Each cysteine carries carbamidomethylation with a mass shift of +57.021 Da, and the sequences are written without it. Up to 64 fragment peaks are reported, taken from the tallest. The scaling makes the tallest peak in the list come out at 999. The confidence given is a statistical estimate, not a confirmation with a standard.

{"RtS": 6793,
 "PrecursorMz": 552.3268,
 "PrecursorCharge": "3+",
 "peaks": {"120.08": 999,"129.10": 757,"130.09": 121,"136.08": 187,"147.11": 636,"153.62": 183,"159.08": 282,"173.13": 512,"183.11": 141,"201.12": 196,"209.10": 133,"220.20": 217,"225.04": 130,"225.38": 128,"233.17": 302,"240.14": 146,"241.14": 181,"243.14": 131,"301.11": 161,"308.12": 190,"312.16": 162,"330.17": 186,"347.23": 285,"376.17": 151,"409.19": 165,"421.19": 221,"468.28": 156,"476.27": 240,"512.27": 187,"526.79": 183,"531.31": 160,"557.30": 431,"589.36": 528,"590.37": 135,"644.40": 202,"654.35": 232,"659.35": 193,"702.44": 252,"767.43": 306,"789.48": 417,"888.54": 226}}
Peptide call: DALKEPIVSIIESIK
Match probability: 99%
Lower-ranked matches: none close
Modified residues: none | Formula: C75H131N17O24 | Calculated monoisotopic mass: 1653.9553 Da | Precursor error: +2.0 ppm | Intensity explained: 45% | Cleavages seen: 9 of 14 | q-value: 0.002
Matched peaks:
y1 +K	147.11
y3 +SI	347.23
y4 +E	476.27
y5 +I	589.36
y6 +I	702.44
y7 +S	789.48
y8 +V	888.54
b5	557.30
b6 +P	654.35
b7 +I	767.43
y1-H2O	129.10
y1-NH3	130.09
a2	159.08
LKEP internal	468.28

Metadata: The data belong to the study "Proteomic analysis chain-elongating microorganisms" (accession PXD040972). Conditions of this sample: organism: Clostridium kluyveri-dominated enrichment culture; material: cell pellet; medium: mineral medium. Cleavage enzyme: trypsin. Which instrument and fragmentation? Q Exactive and HCD.